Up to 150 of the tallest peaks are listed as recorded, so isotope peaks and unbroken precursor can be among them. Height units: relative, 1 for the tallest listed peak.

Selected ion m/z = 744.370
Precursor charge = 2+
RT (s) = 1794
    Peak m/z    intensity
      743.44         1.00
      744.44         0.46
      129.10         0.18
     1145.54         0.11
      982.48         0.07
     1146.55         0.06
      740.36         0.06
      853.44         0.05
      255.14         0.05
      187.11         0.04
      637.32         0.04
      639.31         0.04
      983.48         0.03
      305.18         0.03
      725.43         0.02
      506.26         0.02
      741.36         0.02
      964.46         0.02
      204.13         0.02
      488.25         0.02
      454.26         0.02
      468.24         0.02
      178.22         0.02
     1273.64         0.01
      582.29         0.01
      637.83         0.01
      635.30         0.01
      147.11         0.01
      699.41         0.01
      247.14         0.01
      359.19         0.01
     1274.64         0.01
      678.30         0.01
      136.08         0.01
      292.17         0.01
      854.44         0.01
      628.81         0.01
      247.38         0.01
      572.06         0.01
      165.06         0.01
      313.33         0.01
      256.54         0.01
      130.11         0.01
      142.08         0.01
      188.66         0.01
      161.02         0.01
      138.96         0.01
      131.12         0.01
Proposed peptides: {"DVKYEITGNYTGK": "99%"}
Matched intensity: 35%
Cleavages seen: 11 of 12
From protein: Hypothetical lipoprotein (Fjoh_0561, A5FMH4)
Protein positions: 38-50
Species: Flavobacterium johnsoniae
Fragment annotation: 129.10 y1-H2O | 1145.54 y10 | 982.48 y9 | 1146.55 y10 13C | 740.36 y7 | 853.44 y8 | 187.11 a2 | 637.32 y11++ | 639.31 y6 | 983.48 y9 13C | 305.18 y3 | 506.26 b4 | 741.36 y7 13C | 964.46 y9-H2O | 204.13 y2 | 488.25 b4-H2O | 468.24 y4 | 1273.64 y11 | 582.29 y5 | 637.83 y11++ 13C | 635.30 b5 | 147.11 y1 | 1274.64 y11 13C | 136.08 imm. Y | 292.17 int(KY) | 854.44 y8 13C | 628.81 y11-NH3++ | 130.11 y1-H2O 13C

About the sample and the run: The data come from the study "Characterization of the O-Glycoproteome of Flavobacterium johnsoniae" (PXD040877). Organism(s): Flavobacterium johnsoniae UW101. The sample: strain: UW101; extract: SDS-PAGE gel bands, trypsin digest. Proteins were subjected to digestion with trypsin. Measurements were performed with Orbitrap Fusion Lumos as the instrument.